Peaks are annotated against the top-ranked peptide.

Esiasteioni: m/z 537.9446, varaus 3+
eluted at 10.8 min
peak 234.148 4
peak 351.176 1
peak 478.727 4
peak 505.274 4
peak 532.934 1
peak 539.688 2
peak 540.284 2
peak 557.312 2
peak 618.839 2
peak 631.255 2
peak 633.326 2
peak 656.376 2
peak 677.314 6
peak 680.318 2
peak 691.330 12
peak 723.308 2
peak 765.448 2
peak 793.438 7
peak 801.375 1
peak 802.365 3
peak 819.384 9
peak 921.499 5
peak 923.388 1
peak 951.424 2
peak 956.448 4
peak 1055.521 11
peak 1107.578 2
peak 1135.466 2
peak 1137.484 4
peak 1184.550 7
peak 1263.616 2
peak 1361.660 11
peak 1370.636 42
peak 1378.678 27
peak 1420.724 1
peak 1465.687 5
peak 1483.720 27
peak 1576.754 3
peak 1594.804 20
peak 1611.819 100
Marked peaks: 234.148 y2 +SK, 691.330 y7, 819.384 y8 +Q, 956.448 y9 +H, 478.727 y9²⁺, 1055.521 y10 +V, 1184.550 y11 +E, 1370.636 y12 +W, 1483.720 y13 +I, 557.312 b4, 656.376 b5 +V, 793.438 b6 +H, 921.499 b7 +Q, 1107.578 b9 +GE, 1378.678 b12 +GVD, 1465.687 b13 +S, 801.375 y8-H2O, 802.365 y8-NH3, 677.314 y12-NH3²⁺, 540.284 b4-NH3, 1361.660 b12-NH3, 765.448 a6, 1611.819 precursor
Peptide: KIWEVHQGEGVDSK [high]
PTMs: none; Error: +4.2 ppm; Intensity explained: 85%; Backbone bonds with an ion: 10 of 13; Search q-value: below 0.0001; Order not shown by the fragments: G8-E9, G10-D12

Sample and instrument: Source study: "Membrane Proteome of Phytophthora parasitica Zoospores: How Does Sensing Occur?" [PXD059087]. The sample was prepared from Phytophthora nicotianae. Cleavage enzyme: trypsin. Measured on timsTOF Pro.